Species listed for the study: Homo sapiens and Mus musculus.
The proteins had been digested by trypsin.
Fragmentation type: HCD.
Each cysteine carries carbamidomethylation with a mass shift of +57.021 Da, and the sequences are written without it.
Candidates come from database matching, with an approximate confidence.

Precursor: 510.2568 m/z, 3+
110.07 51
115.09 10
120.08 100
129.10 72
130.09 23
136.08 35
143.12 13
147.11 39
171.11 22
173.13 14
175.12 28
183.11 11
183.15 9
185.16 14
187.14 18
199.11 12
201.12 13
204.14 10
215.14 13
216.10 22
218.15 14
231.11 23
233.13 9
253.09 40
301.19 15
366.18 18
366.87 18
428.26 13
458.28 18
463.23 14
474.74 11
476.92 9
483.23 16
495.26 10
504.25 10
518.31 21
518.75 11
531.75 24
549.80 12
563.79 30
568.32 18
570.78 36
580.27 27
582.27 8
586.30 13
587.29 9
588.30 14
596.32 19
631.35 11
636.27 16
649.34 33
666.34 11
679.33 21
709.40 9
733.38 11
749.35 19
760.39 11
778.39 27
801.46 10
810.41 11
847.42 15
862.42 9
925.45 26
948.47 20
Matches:
- QFLSQFEMQSRK - near certain
Formula: C67H105N19O20S
Calculated monoisotopic mass: 1527.7504 Da
Intensity explained: 33%
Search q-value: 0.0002
Precursor neutral mass: 1527.749 Da
Order not fixed by the main ion series: Q1-L3, S4-Q5, Q9-R11
Explained peaks: 120.08 = immonium F, 129.10 = y1-H2O, 130.09 = y1-NH3, 147.11 = y1, 463.23 = y7(2+), 504.25 = p-H2O(3+), 518.31 = y4, 518.75 = y8-NH3(2+), 570.78 = y9(2+), 586.30 = b5-H2O, 649.34 = y5, 778.39 = y6, 925.45 = y7